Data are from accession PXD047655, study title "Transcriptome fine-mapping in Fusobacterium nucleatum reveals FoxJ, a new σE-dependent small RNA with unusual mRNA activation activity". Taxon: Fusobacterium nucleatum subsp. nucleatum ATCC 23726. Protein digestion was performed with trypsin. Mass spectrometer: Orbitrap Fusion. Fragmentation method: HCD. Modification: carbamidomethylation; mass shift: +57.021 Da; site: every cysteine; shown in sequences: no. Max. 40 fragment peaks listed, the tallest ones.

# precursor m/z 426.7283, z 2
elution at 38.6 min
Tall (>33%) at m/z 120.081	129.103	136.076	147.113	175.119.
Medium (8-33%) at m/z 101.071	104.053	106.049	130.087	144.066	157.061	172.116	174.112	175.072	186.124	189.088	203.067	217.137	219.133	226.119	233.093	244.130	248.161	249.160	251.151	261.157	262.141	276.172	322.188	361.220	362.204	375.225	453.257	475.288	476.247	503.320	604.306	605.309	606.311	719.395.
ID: IYNSLDK
Est. probability: 0.75
Observed mass: 851.442 Da
Identified fragments: y1-H2O at 129.10 | y1-NH3 at 130.09 | Imm-Y at 136.08 | y1 at 147.11 | y2-H2O at 244.13 | a2 at 249.16 | y2 at 262.14 | y3 at 375.23